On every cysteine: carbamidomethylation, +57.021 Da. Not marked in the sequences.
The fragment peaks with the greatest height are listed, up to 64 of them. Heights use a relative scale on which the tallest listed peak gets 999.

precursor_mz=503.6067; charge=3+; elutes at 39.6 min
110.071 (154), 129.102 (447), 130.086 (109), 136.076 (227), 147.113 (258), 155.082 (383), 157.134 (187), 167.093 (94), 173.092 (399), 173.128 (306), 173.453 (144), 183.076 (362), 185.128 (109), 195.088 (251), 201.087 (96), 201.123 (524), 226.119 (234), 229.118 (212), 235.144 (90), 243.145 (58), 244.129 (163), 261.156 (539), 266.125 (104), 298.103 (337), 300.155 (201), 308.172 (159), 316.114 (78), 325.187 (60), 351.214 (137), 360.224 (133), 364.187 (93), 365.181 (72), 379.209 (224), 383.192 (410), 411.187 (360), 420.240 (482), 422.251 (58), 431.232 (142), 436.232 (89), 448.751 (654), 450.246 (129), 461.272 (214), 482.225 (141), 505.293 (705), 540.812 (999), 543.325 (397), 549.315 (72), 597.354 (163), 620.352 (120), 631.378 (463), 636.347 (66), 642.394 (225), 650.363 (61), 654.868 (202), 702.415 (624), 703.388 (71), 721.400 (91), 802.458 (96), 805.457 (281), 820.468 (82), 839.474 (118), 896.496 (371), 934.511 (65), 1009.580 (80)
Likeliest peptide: EADLALGHAGITVNK
Probability correct: 99%
Calculated mass: 1507.7995 Da | Explained intensity: 74% | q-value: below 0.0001 | Source protein: Serine hydroxymethyltransferase (glyA1, A0AA86ALX2) | Species: Sulfurospirillum multivorans | Observed mass: 1507.798 Da | Order not shown by the fragments: E1-A2, G10-I11
Peak assignments:
110.071 154 imm H
129.102 447 y1-H2O
130.086 109 y1-NH3
136.076 227 ?
147.113 258 y1
155.082 383 ?
157.134 187 int(LA-CO)
167.093 94 int(GH-CO)
173.092 399 a2
173.128 306 int(TV-CO)
173.453 144 ?
183.076 362 b2-H2O
185.128 109 int(LA)
195.088 251 int(GH)
201.087 96 b2
201.123 524 int(TV)
226.119 234 ?
229.118 212 int(DL)
235.144 90 ?
243.145 58 y2-H2O
244.129 163 y2-NH3
261.156 539 y2
266.125 104 int(GHA)
298.103 337 b3-H2O
300.155 201 int(ADL)
308.172 159 int(LGH)
316.114 78 b3
325.187 60 ?
351.214 137 ?
360.224 133 y3
364.187 93 ?
365.181 72 ?
379.209 224 int(ALGH)
383.192 410 ?
411.187 360 b4-H2O
420.240 482 y8++
422.251 58 ?
431.232 142 ?
436.232 89 ?
448.751 654 y9++
450.246 129 ?
461.272 214 y4
482.225 141 b5-H2O
505.293 705 y10++
540.812 999 y11++
543.325 397 ?
549.315 72 ?
597.354 163 y12++
620.352 120 ?
631.378 463 y6
636.347 66 ?
642.394 225 ?
650.363 61 ?
654.868 202 y13++
702.415 624 y7
703.388 71 ?
721.400 91 ?
802.458 96 ?
805.457 281 ?
820.468 82 ?
839.474 118 y8
896.496 371 y9
934.511 65 ?
1009.580 80 y10

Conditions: Species in the dataset: Sulfurospirillum multivorans and Sulfurospirillum cavolei NBRC 109482. Experimental condition: material: cells; extract: crude extract, short SDS gel cleanup. Cleavage enzyme: trypsin. Fragment spectra were generated by HCD and measured on Orbitrap Fusion.